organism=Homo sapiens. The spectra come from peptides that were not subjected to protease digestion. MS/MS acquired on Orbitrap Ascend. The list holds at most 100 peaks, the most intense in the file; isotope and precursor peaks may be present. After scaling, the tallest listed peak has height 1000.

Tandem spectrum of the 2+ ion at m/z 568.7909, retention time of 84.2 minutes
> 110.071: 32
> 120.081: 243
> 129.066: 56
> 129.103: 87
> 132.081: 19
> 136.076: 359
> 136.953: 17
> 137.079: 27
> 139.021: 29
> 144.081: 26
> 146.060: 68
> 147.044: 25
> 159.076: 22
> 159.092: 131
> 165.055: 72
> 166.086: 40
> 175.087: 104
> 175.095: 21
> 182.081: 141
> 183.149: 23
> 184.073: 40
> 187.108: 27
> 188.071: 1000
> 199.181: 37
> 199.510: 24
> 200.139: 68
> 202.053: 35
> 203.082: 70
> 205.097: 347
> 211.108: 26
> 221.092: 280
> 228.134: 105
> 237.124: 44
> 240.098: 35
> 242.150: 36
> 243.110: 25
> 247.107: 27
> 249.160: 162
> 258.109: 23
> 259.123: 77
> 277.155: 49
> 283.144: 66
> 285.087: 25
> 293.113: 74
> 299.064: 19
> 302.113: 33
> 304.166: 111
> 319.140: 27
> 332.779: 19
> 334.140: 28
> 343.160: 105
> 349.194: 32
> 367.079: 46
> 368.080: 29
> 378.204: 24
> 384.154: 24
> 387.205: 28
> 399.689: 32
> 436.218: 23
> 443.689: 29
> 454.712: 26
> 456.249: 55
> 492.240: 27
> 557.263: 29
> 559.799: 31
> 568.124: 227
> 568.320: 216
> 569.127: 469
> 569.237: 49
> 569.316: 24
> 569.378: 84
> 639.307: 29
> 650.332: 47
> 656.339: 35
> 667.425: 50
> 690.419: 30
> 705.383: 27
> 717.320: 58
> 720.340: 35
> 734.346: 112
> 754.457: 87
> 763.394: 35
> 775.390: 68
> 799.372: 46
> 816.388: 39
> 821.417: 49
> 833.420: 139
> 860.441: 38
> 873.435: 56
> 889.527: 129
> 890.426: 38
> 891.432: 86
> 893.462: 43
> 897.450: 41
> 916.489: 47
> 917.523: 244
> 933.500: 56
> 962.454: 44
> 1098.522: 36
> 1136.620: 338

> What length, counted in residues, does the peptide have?
It contains 9 residues.

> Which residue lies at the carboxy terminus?
W (tryptophan).

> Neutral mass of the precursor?
The calculation (m/z − 1.00728) × 2 returns 1135.567 Da.

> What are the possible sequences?
IYTNQNVVW [0.99]

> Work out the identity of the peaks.
205.097 -> y1 | 304.166 -> y2 | 277.155 -> b2 | 378.204 -> b3 | 492.240 -> b4 | 734.346 -> b6 | 833.420 -> b7 | 717.320 -> b6-NH3 | 816.388 -> b7-NH3 | 249.160 -> a2 | 136.076 -> imm. Y | 159.092 -> imm. W | 137.079 -> imm. Y isotope

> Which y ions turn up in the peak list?
y1 and y2.

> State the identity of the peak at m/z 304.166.
m/z 304.166 corresponds to y2, i.e. the last 2 residues (VW), charge 1+.